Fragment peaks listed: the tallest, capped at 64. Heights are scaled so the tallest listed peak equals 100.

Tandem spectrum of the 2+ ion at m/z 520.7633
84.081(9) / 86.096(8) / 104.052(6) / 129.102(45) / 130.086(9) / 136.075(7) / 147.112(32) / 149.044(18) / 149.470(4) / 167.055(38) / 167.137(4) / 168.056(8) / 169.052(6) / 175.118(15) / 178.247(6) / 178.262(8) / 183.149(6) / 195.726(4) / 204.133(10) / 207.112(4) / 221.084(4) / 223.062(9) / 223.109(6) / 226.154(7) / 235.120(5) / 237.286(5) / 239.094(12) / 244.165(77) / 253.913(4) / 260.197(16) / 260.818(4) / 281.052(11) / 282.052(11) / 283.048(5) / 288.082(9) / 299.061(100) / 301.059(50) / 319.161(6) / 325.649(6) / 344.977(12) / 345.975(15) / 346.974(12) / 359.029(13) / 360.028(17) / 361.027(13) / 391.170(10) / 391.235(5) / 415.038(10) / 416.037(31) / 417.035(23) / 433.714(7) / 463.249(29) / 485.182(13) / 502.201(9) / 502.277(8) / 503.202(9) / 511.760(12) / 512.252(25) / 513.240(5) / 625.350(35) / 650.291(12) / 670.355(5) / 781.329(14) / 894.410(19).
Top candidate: N[Deamidated]GDKPHMLK, 0.99
Calculated monoisotopic mass: 1039.5121 Da
Matched intensity: 32%
Cleavages seen: 7 of 8
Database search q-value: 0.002
Observed mass: 1039.512 Da
Assignments: 129.102 is y1-H2O, 625.350 is y5, 147.112 is y1, 463.249 is y8++, 512.252 is parent-NH3++, 894.410 is b8, 260.197 is y2, 781.329 is b7, 511.760 is parent-H2O++, 650.291 is b6, 391.170 is b7++, 84.081 is immonium K-NH3, 130.086 is y1-NH3, 288.082 is b3, 86.096 is immonium L/I, 325.649 is b6++, 104.052 is immonium M, 391.235 is y3, 513.240 is b5

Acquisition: Digest: trypsin. The experiment used HCD for fragmentation.